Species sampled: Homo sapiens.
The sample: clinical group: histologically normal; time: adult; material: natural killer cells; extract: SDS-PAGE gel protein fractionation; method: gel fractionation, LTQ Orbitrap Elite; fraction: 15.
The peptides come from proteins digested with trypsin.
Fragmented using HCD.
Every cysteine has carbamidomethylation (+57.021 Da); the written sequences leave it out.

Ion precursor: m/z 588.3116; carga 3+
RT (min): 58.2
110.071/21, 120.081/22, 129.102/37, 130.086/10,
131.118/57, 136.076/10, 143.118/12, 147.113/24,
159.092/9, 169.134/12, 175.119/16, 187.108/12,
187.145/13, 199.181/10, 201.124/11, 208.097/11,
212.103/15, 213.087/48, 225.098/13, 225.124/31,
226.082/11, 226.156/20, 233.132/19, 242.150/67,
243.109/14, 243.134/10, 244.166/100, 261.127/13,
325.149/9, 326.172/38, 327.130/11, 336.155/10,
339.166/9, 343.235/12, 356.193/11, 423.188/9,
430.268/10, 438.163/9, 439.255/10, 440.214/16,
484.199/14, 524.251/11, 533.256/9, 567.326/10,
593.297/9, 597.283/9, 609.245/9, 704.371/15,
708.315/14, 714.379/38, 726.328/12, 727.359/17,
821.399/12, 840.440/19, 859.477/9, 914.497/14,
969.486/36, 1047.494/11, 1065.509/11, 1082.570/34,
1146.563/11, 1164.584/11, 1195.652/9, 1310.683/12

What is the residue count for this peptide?
The peptide has 15 residues.

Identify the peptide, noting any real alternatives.
1. LQNPDLLELCHSVPK	near certain, 99%

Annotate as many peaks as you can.
110.071,Imm-H
129.102,y1-H2O
130.086,y1-NH3
147.113,y1
225.124,b2-NH3
226.156,y2-H2O
242.150,b2
244.166,y2
326.172,internal PDL
327.130,internal NPD
339.166,b3-NH3
343.235,y3
356.193,b3
430.268,y4
439.255,internal PDLL
440.214,internal NPDL
484.199,internal CHSV
567.326,y5
704.371,y12 2+
727.359,y6
840.440,y7
969.486,y8
1082.570,y9
1195.652,y10
1310.683,y11

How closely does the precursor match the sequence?
Error +2.6 ppm vs. calculated m/z 588.3101.

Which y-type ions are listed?
y1, y2, y3, y4, y5, y6, y7, y8, y9, y10, y11 and y12.

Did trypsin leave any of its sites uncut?
Zero.

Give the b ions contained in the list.
b2 and b3.